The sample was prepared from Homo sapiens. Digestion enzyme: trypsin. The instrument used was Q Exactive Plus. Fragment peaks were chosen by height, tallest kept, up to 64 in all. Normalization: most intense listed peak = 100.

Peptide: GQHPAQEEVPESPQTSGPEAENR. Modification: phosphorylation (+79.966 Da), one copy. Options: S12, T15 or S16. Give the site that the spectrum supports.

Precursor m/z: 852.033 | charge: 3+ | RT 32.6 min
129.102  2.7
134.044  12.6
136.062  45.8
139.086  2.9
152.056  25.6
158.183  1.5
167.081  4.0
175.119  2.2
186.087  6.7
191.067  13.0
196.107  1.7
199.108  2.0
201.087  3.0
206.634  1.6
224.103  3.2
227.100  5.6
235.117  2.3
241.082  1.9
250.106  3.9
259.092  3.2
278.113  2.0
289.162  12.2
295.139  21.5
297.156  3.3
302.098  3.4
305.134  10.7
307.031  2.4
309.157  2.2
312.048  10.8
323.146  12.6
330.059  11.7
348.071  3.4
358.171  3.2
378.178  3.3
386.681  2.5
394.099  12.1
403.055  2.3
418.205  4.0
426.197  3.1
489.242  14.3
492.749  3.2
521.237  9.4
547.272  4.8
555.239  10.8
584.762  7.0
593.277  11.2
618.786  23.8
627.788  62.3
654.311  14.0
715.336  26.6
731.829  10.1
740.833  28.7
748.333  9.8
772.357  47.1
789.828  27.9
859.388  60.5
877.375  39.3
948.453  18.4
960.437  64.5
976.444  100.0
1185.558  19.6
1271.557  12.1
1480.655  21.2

With the modification at S12, the peptide reads GQHPAQEEVPES(+79.97)PQTSGPEAENR. When tested against y11 2+ at 593.277, y9 at 960.437 and y11 at 1185.558, the placement at S12 holds and the placement at T15 does not. It is S12, and not S16, that fits y8 at 859.388, y9 at 960.437 and y11 at 1185.558.

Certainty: confident, 99%
Fragment annotation:
y1	175.119
b2	186.087
internal PE-CO	199.108
internal EA	201.087
internal PE	227.100
internal HP	235.117
internal EE-H2O	241.082
internal EE	259.092
y2	289.162
internal PAQ	297.156
b3-H2O	305.134
b3	323.146
y6 2+	358.171
y7 2+	386.681
internal PES(+79.97)	394.099
y3	418.205
internal PAQE	426.197
y4	489.242
internal PAQEE	555.239
y11-NH3 2+	584.762
y11 2+	593.277
y12-H3PO4 2+	627.788
internal PAQEEV	654.311
y6	715.336
y14-H3PO4 2+	740.833
b7	748.333
y7	772.357
y14 2+	789.828
y8	859.388
b8	877.375
a9	948.453
y9	960.437
b9	976.444
y11	1185.558
b12-H3PO4	1271.557
y14-H3PO4	1480.655